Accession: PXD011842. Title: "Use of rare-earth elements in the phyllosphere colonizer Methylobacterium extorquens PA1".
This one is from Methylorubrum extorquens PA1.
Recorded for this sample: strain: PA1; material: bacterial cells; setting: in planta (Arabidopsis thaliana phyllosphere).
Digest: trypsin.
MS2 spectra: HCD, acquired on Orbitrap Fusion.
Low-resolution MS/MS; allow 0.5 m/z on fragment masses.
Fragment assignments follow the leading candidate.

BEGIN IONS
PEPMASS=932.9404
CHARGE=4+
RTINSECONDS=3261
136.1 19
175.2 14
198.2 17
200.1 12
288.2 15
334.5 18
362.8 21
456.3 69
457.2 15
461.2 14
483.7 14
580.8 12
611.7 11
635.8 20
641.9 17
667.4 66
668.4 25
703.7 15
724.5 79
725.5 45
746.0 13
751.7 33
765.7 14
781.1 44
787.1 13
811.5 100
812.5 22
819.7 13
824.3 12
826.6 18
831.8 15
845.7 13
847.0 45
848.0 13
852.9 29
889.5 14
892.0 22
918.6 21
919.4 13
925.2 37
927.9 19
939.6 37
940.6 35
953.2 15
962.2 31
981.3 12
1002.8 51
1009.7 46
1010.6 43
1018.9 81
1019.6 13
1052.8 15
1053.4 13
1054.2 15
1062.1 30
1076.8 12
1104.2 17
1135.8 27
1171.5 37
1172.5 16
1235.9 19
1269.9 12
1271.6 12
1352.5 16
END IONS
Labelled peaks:
175.2  y(1)
288.2  y(2)
456.3  y(4)
667.4  y(6)
334.5  y(6)++
724.5  y(7)
362.8  y(7)++
811.5  y(8)
939.6  y(9)
1010.6  y(10)
611.7  b(10)++
918.6  b(15)++
962.2  b(16)++
641.9  b(16)+++
1018.9  b(17)++
1062.1  b(18)++
1135.8  b(19)++
781.1  b(20)+++
1002.8  b(26)+++
953.2  b(16)-H2O++
1009.7  b(17)-H2O++
852.9  b(14)++ or b(22)+++
136.1  immonium Y
457.2  y(4) isotope
668.4  y(6) isotope
725.5  y(7) isotope
812.5  y(8) isotope
Interpretation: FDRVYGQQQVM[Oxidation]AHQMSISM[Oxidation]AQSYAQSGPNPALR - moderate; else FDRVYGQQQVMAHQM[Oxidation]SISM[Oxidation]AQSYAQSGPNPALR - very low
The site of the modification is ambiguous.
From protein: DUF305 domain-containing protein (BK022_10350, A0A1S1P4X6); Residues: 180-212; Taxon: Methylorubrum extorquens